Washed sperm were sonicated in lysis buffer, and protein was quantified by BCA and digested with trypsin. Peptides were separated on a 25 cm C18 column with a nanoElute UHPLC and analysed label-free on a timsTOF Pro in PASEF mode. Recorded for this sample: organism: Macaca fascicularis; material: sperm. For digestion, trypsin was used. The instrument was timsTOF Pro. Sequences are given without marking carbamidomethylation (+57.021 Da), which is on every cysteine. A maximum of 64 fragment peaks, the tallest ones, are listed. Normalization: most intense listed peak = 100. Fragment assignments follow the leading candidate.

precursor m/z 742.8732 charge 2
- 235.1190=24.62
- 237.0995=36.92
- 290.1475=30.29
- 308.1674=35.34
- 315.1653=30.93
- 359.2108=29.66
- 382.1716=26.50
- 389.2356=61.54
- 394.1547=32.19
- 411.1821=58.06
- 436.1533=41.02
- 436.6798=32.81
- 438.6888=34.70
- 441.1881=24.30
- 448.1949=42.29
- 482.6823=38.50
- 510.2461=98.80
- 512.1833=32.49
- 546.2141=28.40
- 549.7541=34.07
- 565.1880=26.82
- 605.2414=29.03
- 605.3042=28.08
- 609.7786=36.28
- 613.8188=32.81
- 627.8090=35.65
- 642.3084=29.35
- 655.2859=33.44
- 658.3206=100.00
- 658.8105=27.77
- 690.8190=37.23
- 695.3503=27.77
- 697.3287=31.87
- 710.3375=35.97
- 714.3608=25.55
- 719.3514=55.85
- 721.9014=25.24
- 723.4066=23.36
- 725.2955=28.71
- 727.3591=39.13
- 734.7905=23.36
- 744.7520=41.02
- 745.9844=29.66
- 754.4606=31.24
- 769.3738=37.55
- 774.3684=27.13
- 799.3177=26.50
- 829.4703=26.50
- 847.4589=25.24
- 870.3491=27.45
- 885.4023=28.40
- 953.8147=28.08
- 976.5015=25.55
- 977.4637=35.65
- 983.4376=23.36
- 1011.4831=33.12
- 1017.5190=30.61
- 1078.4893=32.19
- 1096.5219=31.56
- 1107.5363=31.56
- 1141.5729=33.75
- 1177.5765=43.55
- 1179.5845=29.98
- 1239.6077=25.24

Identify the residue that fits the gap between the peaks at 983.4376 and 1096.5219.
The spacing of 113.0843 matches leucine or isoleucine (L/I), whose residue mass is 113.0841.

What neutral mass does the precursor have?
By the relation M = (m/z − 1.00728) × 2, M is 1483.732 Da.

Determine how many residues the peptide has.
Residue count: 13.

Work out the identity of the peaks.
b3 308.1674, y3 389.2356, b5 510.2461, b11^2+ 605.3042, y12^2+ 714.3608, b7 799.3177, b8 870.3491, b9 983.4376, b10-H2O 1078.4893, b10 1096.5219, y10 1177.5765

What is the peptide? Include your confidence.
GLHAMECALLLEK, probability 99%

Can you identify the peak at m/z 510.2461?
m/z 510.2461 is labelled b5, which refers to the first 5 residues (GLHAM), charge 1+.

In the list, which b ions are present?
b3, b5, b7, b8, b9, b10 and b11.

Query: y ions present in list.
y3, y10 and y12.

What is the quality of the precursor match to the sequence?
Calculated m/z 742.8836 implies an error of -14.0 ppm.